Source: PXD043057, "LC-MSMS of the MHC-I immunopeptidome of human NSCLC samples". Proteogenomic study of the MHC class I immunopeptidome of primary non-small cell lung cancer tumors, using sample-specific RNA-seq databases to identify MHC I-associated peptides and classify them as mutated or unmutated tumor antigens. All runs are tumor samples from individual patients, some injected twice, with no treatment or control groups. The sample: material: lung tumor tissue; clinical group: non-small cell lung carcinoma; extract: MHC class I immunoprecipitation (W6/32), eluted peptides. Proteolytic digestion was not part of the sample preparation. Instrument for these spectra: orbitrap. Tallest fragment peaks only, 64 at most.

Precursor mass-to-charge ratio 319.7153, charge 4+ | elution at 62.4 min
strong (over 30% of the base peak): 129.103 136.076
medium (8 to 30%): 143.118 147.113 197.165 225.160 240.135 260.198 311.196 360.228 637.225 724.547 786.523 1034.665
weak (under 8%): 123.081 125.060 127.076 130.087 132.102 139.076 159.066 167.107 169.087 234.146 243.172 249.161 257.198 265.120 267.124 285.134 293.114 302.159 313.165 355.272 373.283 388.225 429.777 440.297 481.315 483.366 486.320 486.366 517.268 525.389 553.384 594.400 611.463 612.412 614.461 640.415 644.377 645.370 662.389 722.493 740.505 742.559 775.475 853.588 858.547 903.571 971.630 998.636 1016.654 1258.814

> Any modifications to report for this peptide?
No, none to report.

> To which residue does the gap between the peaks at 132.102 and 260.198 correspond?
They sit 128.096 apart, and that matches lysine (K) (residue mass 128.095).

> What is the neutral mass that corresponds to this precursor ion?
1274.832 Da [(m/z − 1.00728) × 4].

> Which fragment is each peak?
y1 at 132.102 | y2 at 260.198 | y3 at 373.283 | y4 at 486.366 | y5 at 614.461 | y6 at 742.559 | y8 at 1034.665 | b5 at 662.389 | b7 at 903.571 | b8 at 1016.654 | y2-NH3 at 243.172 | y3-H2O at 355.272 | y7-H2O at 853.588 | b2-NH3 at 225.160 | b3-NH3 at 388.225 | b4-NH3 at 517.268 | b5-H2O at 644.377 | b5-NH3 at 645.370 | b8-H2O at 998.636 | KKLL internal at 483.366 | immonium Y at 136.076

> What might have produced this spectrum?
1. KLYEKKLLKL (prob. 0.99)

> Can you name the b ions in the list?
b5, b7 and b8.

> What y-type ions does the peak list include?
y1, y2, y3, y4, y5, y6 and y8.

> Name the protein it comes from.
Lamina-associated polypeptide 2, isoform alpha (TMPO, P42166), residues 140 to 149.